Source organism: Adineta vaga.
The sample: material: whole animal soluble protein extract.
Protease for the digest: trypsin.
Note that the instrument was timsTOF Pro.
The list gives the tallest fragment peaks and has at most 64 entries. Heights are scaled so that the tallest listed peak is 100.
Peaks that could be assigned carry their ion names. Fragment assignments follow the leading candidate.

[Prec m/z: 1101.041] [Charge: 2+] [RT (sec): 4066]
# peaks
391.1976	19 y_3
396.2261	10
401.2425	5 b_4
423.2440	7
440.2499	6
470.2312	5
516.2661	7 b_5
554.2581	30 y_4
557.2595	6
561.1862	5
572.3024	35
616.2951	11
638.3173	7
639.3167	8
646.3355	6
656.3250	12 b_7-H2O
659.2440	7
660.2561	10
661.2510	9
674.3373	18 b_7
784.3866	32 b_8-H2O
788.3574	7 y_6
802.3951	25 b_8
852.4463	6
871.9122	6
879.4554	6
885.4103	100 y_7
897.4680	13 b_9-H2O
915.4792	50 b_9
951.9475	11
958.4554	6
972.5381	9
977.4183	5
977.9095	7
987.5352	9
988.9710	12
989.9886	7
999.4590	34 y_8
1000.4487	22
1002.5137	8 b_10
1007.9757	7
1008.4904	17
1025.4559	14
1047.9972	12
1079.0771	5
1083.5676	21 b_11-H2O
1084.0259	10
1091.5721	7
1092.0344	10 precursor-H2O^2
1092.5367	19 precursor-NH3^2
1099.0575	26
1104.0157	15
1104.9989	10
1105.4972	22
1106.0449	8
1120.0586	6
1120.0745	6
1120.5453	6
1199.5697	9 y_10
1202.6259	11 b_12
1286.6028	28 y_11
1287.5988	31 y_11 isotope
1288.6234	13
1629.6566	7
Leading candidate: SVLTDGTQISVTNPSFYSER 99%
Modifications: none
Monoisotopic mass: 2200.0648 Da
Backbone bonds with an ion: 11 of 19
Observed mass: 2200.067 Da
Order not fixed by the main ion series: S1-T4, G6-T7, V11-T12, S15-F16, S18-R20